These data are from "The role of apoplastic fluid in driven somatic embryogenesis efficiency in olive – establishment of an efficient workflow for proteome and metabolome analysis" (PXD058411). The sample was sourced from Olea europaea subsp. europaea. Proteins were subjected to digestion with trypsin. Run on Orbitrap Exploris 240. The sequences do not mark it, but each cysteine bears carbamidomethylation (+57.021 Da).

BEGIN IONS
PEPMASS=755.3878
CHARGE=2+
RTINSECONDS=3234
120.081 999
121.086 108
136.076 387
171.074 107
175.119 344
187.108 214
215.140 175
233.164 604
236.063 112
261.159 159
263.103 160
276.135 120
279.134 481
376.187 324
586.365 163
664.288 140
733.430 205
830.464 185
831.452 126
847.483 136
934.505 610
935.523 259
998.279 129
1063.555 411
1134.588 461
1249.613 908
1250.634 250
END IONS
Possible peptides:
  LFDAESNFLNALR - 99%
Calculated monoisotopic mass: 1508.7623 Da | Precursor mass error: -0.9 ppm | From protein: glucan endo-1,3-beta-D-glucosidase (OLEA9_A052123, A0A8S0T7F3) | Location: 58-70 | Organism: Olea europaea
Assigned peaks: 120.081 [imm(F)], 1249.613 [y11], 934.505 [y8], 233.164 [a2], 1134.588 [y10], 1063.555 [y9], 175.119 [y1], 376.187 [b3], 733.430 [y6], 830.464 [y7-NH3], 586.365 [y5], 263.103 [int(FD)], 261.159 [b2], 847.483 [y7], 121.086 [imm(F) isotope]